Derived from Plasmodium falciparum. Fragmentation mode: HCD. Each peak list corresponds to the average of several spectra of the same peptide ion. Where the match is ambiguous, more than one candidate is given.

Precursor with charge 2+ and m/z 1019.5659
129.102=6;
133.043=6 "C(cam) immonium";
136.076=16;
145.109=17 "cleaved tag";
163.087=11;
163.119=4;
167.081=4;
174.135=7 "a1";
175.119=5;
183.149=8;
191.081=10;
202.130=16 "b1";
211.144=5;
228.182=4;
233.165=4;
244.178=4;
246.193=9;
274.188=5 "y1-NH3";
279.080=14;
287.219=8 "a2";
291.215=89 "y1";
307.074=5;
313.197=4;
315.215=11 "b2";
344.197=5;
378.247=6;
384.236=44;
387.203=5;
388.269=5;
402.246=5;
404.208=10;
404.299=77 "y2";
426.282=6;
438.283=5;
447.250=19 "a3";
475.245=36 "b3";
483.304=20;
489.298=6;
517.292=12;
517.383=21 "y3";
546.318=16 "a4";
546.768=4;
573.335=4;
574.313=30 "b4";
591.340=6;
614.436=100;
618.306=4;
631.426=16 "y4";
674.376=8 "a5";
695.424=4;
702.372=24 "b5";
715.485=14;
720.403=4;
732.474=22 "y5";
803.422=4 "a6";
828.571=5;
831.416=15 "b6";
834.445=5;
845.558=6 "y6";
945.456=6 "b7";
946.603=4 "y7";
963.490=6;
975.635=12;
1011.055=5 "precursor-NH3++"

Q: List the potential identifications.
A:
#1 [iTRAQ4plex]-GLC[Carbamidomethyl]VQENFTITNLLK[iTRAQ4plex] (99%)

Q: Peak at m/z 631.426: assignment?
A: m/z: 631.426 | Ion: y4 | Description: the last 4 residues (NLLK), charge 1+

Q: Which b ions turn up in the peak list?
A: b1, b2, b3, b4, b5, b6 and b7.

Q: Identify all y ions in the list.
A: y1, y2, y3, y4, y5, y6 and y7.